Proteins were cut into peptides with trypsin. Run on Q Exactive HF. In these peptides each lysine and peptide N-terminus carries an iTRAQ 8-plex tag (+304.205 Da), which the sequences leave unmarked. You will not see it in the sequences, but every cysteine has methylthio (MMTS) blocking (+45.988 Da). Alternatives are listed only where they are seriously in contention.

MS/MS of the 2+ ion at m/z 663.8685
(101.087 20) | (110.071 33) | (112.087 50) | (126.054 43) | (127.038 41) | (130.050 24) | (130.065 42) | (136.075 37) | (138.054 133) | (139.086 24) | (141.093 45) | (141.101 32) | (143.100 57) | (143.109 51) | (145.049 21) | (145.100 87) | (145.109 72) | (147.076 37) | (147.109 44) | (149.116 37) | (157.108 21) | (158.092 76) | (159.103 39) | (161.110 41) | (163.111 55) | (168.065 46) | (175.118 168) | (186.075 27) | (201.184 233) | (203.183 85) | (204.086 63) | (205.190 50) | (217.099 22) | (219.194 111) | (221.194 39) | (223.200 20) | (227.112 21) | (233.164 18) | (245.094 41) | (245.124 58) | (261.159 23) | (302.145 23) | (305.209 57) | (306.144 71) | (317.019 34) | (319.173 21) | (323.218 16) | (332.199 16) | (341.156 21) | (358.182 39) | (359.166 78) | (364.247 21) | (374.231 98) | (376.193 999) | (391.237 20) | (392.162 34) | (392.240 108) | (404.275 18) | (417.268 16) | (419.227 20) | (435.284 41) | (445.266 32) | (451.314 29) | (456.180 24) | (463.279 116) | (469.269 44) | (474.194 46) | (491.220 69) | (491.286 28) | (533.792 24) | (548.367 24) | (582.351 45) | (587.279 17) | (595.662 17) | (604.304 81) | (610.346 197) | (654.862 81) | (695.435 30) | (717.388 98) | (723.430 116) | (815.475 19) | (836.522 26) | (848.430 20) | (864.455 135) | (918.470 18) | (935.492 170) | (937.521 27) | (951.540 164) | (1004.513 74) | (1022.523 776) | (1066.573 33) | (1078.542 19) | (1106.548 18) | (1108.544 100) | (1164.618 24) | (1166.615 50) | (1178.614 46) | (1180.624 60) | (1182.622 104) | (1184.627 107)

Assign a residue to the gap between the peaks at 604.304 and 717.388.
The step is 113.084; leucine or isoleucine (L/I) has residue mass 113.084 and matches it.

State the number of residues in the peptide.
10 residues in total.

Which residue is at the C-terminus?
Arginine (R)

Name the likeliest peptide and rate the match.
SAFLLDGGSR
Confidence: 99%

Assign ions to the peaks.
* 112.087 = imm(R-NH3)
* 157.108 = y1-H2O
* 158.092 = y1-NH3
* 175.118 = y1
* 233.164 = int. FL-CO
* 245.124 = y2-NH3
* 261.159 = int. FL
* 302.145 = y3-NH3
* 319.173 = y3
* 358.182 = y4-H2O
* 359.166 = y4-NH3
* 364.247 = a1
* 376.193 = y4
* 392.240 = b1
* 435.284 = a2
* 445.266 = b2-H2O
* 463.279 = b2
* 474.194 = y5-NH3
* 491.220 = y5
* 582.351 = a3
* 587.279 = y6-NH3
* 604.304 = y6
* 610.346 = b3
* 654.862 = parent-H2O++
* 695.435 = a4
* 717.388 = y7
* 723.430 = b4
* 836.522 = b5
* 864.455 = y8
* 918.470 = y9-NH3
* 935.492 = y9
* 951.540 = b6